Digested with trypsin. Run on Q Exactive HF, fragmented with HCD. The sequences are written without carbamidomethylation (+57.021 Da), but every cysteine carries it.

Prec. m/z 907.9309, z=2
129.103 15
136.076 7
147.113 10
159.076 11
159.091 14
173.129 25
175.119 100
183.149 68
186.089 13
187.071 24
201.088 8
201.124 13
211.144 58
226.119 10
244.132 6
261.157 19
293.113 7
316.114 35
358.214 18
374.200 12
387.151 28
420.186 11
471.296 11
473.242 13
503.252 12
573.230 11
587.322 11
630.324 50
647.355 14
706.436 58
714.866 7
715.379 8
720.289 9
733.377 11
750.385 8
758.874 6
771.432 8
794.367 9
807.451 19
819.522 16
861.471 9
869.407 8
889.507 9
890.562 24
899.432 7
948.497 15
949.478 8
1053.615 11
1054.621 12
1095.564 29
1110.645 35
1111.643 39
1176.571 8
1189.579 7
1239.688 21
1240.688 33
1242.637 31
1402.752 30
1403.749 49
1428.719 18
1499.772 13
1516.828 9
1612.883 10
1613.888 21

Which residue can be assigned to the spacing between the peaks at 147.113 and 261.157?
They sit 114.044 apart, and that matches asparagine (N) (residue mass 114.043).

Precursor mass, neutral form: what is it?
The expression (m/z − 1.00728) × 2 evaluates to 1813.847 Da.

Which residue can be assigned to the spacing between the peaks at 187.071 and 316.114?
The separation is 129.043, consistent with glutamate (E) at residue mass 129.043.

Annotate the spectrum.
147.113 y1 | 261.157 y2 | 733.377 y6 | 861.471 y7 | 948.497 y8 | 1095.564 y9 | 1242.637 y10 | 1428.719 y11 | 714.866 y11 2+ | 1499.772 y12 | 750.385 y12 2+ | 187.071 b2 | 316.114 b3 | 387.151 b4 | 573.230 b5 | 720.289 b6 | 129.103 y1-H2O | 244.132 y2-NH3 | 159.076 a2 | 899.432 parent-NH3 2+ | 159.091 imm. W

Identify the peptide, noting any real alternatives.
DAEAWFFSKTEELNK
Chance of being right: 99%
Alternatives: none in contention

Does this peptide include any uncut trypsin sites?
1 in total, after K9.